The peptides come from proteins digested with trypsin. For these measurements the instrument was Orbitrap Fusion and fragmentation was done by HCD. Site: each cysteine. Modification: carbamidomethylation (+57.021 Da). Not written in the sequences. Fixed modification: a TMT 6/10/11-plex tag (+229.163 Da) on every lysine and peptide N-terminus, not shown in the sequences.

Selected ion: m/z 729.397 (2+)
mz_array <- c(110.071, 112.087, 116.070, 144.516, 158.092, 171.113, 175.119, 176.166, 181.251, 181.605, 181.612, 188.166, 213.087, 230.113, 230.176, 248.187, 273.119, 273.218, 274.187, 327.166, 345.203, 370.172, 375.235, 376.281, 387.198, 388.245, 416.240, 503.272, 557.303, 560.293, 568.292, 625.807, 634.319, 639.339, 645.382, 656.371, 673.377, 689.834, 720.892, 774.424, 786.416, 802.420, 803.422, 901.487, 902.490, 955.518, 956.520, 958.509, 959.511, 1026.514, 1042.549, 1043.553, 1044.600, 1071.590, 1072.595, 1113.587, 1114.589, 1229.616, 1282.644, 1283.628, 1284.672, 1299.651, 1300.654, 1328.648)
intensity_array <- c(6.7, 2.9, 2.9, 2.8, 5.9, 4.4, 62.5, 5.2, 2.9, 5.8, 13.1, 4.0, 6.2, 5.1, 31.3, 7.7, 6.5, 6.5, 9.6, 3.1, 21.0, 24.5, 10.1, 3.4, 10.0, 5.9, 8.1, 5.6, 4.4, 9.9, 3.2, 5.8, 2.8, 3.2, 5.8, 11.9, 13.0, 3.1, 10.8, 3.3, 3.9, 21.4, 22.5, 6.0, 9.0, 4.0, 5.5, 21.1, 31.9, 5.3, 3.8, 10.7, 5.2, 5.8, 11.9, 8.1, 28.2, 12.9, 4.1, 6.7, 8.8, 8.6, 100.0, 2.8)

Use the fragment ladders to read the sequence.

Given a precursor m/z of 729.397 and a charge of 2+, the neutral mass equals 1456.779 Da.

We read the y series from the C-terminus, starting from water plus a proton (19.018):
y1 175.119: +156.101 = R
y3 387.198: +212.079 = a gap that fits D + P (order open)
y5 557.303: +170.105 = a gap that fits A + V, or G + L/I (order open)
y6 656.371: +99.068 = V
y? 955.518: +299.147 = a gap that fits L/I + W (order open)
y? 1042.549: +87.031 = S
y? 1113.587: +71.038 = A
Mass difference, last y ion to MH+: 344.20 = D with the terminal +229.16

The b-ion series, read from the N-terminus, with a start of 1.007 (one proton):
b1 345.203: +344.196 = D with the terminal +229.16
b2 416.240: +71.037 = A
b3 503.272: +87.032 = S
b4 560.293: +57.021 = G
b5 673.377: +113.084 = L/I
b6 802.420: +129.043 = E
b7 901.487: +99.067 = V
b8 958.509: +57.022 = G
b9 1071.590: +113.081 = L/I
Delta (MH+ - H2O - last b): 368.19 = a gap that this step does not resolve

The steps fix DASGLEVGL[212.079]R, where a mass stands for residues that they leave open. Each L may be isoleucine.

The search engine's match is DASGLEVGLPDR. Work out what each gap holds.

212.079: PD, 212.080 by calculation
Total: 1456.772 Da calculated, 1456.779 Da from the precursor.

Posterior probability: 0.99
Peak labels:
imm. R-NH3 112.09
y1-NH3 158.09
y1 175.12
y2-NH3 273.12
b1 345.20
y3-NH3 370.17
y3 387.20
a2 388.25
b2 416.24
b3 503.27
y5 557.30
b4 560.29
y6-NH3 639.34
a5 645.38
y6 656.37
b5 673.38
precursor-NH3(2+) 720.89
a6 774.42
b6 802.42
b7 901.49
y9 955.52
b8 958.51
y10 1042.55
b9 1071.59
y11 1113.59